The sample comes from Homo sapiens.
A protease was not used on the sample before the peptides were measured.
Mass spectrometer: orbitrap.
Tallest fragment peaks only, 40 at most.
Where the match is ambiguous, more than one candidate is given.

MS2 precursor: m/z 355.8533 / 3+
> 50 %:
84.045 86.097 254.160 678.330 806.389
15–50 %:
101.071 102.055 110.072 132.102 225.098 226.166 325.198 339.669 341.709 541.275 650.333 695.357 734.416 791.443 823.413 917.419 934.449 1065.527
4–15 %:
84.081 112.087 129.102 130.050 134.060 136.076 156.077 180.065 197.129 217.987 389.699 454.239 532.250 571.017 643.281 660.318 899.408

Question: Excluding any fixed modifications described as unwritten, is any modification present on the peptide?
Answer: No, none.

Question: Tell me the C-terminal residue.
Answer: L/I = leucine or isoleucine.

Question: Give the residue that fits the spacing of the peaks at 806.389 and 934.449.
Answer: Peak-to-peak difference 128.060; matches glutamine (Q), residue mass 128.059.

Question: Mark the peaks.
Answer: 132.102 y1; 254.160 b2; 325.198 b3; 454.239 b4; 541.275 b5; 678.330 b6; 339.669 b6^2; 806.389 b7; 934.449 b8; 660.318 b6-18; 917.419 b8-17; 226.166 a2; 650.333 a6; 225.098 int. SH; 84.045 Imm-E-18; 86.097 Imm-L/I; 101.071 Imm-Q; 102.055 Imm-E; 110.072 Imm-H; 112.087 Imm-R-17

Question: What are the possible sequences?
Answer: RPAESHQQL (confident)

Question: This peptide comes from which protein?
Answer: Sorting nexin-32 (SNX32, Q86XE0), residues 335 to 343.